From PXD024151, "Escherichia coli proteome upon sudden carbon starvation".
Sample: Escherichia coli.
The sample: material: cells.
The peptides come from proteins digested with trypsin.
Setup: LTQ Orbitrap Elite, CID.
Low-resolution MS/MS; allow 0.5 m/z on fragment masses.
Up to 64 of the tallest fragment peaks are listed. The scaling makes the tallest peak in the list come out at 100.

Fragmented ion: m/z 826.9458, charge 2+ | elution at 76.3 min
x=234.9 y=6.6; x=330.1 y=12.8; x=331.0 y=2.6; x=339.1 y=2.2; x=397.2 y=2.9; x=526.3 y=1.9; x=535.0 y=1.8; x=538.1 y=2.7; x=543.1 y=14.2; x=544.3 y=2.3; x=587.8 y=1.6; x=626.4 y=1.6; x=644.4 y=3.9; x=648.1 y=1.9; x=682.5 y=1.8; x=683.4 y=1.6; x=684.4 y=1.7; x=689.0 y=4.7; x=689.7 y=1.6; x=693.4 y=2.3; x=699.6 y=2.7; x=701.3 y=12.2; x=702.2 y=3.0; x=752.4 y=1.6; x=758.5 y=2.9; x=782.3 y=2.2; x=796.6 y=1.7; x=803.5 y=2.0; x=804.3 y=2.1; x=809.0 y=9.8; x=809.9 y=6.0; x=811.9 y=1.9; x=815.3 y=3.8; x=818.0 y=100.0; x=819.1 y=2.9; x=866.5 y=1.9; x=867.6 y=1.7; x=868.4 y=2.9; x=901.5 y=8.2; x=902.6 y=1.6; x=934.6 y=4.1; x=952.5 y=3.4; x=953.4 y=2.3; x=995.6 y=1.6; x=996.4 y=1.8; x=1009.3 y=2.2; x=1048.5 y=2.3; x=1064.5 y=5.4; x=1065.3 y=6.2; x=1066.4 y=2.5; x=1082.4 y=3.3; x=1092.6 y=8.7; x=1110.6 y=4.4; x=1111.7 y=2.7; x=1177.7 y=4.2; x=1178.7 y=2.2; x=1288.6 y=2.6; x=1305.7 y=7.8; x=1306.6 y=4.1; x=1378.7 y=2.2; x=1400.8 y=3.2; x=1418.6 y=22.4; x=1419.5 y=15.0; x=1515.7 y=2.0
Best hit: HPLQLYSLGTPNGQK - 99%
Modifications: none
Theoretical neutral mass: 1651.8682 Da
Explained intensity: 72%
Bond coverage: 10 of 14
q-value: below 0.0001
Taxon: Escherichia coli
Order not fixed by the main ion series: S7-L8, P11-G13, Q14-K15
What each peak is: 330.1 = b3-H2O+; 543.1 = y5+; 544.3 = y5+ isotope; 644.4 = y6+; 701.3 = y7+; 702.2 = y7+ isotope; 758.5 = y14++; 818.0 = parent-H2O++; 901.5 = y9+; 902.6 = y9+ isotope; 934.6 = b8-H2O+; 952.5 = b8+; 953.4 = b8+ isotope; 1009.3 = b9+; 1064.5 = y10+; 1092.6 = b10-H2O+; 1110.6 = b10+; 1111.7 = b10+ isotope; 1177.7 = y11+; 1178.7 = y11+ isotope; 1288.6 = y12-NH3+; 1305.7 = y12+; 1306.6 = y12+ isotope; 1378.7 = b13+; 1400.8 = y13-H2O+; 1418.6 = y13+; 1419.5 = y13+ isotope